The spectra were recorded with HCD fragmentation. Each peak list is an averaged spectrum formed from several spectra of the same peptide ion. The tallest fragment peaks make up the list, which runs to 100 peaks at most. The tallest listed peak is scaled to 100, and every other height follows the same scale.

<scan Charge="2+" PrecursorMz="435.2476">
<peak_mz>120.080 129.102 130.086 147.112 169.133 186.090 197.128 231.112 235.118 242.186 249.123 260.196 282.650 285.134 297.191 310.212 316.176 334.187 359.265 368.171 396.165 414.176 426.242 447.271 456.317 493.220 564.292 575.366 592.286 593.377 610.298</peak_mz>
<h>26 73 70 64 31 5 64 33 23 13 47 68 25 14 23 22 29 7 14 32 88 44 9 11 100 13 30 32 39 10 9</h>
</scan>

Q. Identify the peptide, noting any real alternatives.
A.
1) EFHPVLK - 99%

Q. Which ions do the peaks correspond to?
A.
y1 147.112
y2 260.196
y3 359.265
y4 456.317
y5 593.377
y5(2+) 297.191
b3 414.176
b5 610.298
y1-H2O 129.102
y1-NH3 130.086
y2-H2O 242.186
b3-H2O 396.165
b4-H2O 493.220
b5-H2O 592.286
a2 249.123
precursor-H2O(2+) 426.242
int(PV-CO) 169.133
int(PV) 197.128
int(HP) 235.118
int(FH) 285.134
int(PVL) 310.212
int(HPV) 334.187
int(HPVL) 447.271
immonium F 120.080

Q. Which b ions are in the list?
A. b3 and b5.

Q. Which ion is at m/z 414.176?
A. The ion b3 accounts for m/z 414.176: the first 3 residues (EFH), charge 1+.

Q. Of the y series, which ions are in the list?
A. y1, y2, y3, y4 and y5.